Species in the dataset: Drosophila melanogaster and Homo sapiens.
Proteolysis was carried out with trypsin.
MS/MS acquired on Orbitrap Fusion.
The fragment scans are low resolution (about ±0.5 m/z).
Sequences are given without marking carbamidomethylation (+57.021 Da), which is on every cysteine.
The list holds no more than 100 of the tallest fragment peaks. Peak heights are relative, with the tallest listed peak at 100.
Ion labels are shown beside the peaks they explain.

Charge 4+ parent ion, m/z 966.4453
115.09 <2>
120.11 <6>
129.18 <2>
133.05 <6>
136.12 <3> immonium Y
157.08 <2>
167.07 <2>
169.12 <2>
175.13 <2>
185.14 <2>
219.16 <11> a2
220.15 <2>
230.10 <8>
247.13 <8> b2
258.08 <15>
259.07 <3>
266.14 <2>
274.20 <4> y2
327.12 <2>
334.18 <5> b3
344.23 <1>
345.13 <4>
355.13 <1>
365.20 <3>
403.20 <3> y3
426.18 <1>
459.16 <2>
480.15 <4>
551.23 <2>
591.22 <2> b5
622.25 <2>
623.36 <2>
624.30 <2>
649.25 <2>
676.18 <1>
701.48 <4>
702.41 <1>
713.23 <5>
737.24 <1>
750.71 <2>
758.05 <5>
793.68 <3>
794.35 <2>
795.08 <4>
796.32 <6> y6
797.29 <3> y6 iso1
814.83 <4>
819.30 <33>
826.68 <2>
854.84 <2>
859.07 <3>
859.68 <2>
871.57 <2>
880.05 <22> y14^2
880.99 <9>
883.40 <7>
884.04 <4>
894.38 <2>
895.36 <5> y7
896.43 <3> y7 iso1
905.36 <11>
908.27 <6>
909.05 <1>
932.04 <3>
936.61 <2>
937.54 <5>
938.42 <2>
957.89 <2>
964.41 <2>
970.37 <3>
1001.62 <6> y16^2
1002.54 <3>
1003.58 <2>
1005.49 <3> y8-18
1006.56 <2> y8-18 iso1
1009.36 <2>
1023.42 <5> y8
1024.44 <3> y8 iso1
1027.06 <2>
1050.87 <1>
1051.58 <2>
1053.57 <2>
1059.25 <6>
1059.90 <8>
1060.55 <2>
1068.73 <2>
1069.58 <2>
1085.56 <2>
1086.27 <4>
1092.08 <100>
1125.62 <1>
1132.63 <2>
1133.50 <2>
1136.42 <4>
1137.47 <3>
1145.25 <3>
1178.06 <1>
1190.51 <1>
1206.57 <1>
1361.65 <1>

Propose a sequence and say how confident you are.
FVSPCPPAVDAPMDDYVKDPMEHQLQVFMDEVR
Confidence: 0.99

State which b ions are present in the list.
b2, b3 and b5.

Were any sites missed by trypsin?
1; cleavage was missed after K18.

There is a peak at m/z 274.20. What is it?
m/z 274.20 represents y2, namely the last 2 residues (VR), charge 1+.

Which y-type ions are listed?
y2, y3, y6, y7, y8, y14 and y16.